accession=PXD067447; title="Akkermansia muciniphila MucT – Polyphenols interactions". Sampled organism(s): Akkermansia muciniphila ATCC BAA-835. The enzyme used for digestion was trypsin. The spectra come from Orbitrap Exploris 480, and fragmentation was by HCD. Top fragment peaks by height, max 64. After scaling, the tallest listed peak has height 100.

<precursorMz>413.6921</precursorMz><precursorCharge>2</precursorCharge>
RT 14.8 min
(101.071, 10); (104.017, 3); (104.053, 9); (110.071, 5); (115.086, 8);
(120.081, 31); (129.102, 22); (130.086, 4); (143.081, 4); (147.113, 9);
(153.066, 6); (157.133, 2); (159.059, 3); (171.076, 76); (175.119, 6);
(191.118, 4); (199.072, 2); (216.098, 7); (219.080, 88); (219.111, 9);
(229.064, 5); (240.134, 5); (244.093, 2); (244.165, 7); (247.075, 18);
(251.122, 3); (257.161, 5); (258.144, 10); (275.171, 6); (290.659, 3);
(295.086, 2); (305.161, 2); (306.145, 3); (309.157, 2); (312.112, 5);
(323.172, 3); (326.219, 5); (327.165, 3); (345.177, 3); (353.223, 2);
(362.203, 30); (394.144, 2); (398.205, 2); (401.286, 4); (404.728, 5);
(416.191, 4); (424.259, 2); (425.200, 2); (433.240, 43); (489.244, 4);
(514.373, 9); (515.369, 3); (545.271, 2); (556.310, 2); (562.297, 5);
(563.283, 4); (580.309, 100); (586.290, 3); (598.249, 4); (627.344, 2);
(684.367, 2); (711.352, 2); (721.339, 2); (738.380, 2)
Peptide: DMFASQK
ID confidence: 99%
Molecular formula: C35H55N9O12S
Mass error: +0.7 ppm
Intensity explained: 67%
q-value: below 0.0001
Protein match: Molecular chaperone (Amuc_1789, B2UMQ1)
Position in protein: 126-132
Order not shown by the fragments: none
Labelled peaks:
580.309 y5
219.080 a2
433.240 y4
120.081 F immonium
362.203 y3
129.102 y1-H2O
247.075 b2
258.144 y2-NH3
101.071 Q immonium
147.113 y1
219.111 int FA
104.053 M immonium
216.098 int SQ
275.171 y2
229.064 b2-H2O
562.297 y5-H2O
257.161 y2-H2O
191.118 int FA-CO
563.283 y5-NH3
130.086 y1-NH3
290.659 y5^2
306.145 int FAS
345.177 y3-NH3
711.352 y6
394.144 b3